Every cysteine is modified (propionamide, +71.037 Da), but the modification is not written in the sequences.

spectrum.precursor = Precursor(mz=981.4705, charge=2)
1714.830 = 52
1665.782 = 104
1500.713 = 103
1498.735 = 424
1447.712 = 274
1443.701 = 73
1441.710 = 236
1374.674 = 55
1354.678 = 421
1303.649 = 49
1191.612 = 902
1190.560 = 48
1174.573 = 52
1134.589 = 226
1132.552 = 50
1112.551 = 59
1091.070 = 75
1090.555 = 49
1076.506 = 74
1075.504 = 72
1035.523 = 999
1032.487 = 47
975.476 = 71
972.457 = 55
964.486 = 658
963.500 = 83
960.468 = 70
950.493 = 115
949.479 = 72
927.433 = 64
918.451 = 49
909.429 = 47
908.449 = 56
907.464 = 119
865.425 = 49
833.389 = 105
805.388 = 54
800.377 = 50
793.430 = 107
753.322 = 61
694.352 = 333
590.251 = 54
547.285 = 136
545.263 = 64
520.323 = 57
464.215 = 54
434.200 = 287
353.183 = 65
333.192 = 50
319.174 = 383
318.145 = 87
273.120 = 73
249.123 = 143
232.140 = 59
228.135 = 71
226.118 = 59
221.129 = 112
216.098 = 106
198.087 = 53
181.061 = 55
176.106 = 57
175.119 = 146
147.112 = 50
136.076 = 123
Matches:
* FTSQGSYGVAGNVFIDSGR - 99%
Formula: C86H128N24O29; Mass error: -0.7 ppm; Explained intensity: 70%; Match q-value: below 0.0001; Residues whose order the peaks leave open: F1-T2, S3-Q4, N12-V13
Peak labels:
136.076: Imm-Y
175.119: y1
198.087: SQ-18 internal
216.098: SQ internal
221.129: a2
228.135: GVA internal
232.140: y2
249.123: b2
273.120: SQG internal
318.145: b3-18
319.174: y3
434.200: y4
464.215: b4
547.285: y5
694.352: y6
753.322: b7-18
805.388: y16-17(2+)
907.464: y8
964.486: y9
1035.523: y10
1134.589: y11
1191.612: y12
1354.678: y13
1441.710: y14
1498.735: y15

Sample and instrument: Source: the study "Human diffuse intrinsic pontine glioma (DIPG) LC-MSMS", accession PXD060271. Taxonomy: Homo sapiens. The proteins underwent trypsin digestion. Instrument: Q Exactive HF (fragmentation by HCD).